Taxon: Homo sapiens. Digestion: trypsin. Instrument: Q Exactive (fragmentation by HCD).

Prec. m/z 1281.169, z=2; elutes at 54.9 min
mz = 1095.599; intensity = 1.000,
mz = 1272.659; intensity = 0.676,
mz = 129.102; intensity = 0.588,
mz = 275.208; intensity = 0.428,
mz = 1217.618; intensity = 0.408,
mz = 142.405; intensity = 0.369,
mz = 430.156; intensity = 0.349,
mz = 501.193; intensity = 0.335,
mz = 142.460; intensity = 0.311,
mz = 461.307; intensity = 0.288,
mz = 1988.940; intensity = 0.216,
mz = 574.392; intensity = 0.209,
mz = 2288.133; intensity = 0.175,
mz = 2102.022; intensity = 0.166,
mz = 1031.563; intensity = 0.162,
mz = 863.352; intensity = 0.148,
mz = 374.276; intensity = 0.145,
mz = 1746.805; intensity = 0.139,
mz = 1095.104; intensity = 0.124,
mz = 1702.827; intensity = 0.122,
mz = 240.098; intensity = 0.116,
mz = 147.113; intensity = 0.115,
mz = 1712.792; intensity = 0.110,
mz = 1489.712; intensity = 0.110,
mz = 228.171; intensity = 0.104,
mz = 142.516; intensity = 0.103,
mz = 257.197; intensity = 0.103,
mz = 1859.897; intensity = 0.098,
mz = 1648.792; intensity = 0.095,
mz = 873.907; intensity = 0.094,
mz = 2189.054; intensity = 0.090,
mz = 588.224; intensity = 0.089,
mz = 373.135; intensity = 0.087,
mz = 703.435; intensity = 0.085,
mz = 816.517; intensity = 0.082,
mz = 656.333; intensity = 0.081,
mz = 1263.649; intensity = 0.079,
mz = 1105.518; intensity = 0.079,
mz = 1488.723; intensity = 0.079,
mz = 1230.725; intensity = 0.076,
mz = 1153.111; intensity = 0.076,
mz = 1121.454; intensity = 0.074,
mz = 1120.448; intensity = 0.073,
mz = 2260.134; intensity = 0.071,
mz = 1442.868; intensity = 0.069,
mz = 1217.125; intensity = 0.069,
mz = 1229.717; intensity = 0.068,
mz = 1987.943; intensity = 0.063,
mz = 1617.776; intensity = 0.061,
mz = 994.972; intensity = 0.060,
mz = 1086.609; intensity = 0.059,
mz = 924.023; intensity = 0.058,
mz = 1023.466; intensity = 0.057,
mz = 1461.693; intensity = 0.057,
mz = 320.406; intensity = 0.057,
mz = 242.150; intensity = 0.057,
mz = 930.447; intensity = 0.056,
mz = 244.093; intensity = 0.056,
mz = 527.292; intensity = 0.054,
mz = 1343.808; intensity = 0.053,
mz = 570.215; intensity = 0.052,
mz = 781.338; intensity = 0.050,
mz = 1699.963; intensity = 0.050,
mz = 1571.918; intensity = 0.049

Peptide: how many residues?
Its length is 22 residues.

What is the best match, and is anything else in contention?
1. [Acetyl]-SQDGASQFQEVIRQELELSVKK (0.99)

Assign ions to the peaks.
129.102 = y1-H2O, 147.113 = y1, 240.098 = b2-H2O, 244.093 = DGA internal, 257.197 = y2-H2O, 275.208 = y2, 373.135 = b3, 374.276 = y3, 430.156 = b4, 461.307 = y4, 501.193 = b5, 527.292 = IRQE internal, 570.215 = b6-H2O, 574.392 = y5, 588.224 = b6, 703.435 = y6, 816.517 = y7, 863.352 = b8, 1095.104 = y19²⁺, 1120.448 = b10, 1121.454 = b10 isotope, 1229.717 = y10, 1230.725 = y10 isotope, 1272.659 = parent-NH3²⁺, 1987.943 = b17

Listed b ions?
b3, b4, b5, b6, b8, b10 and b17.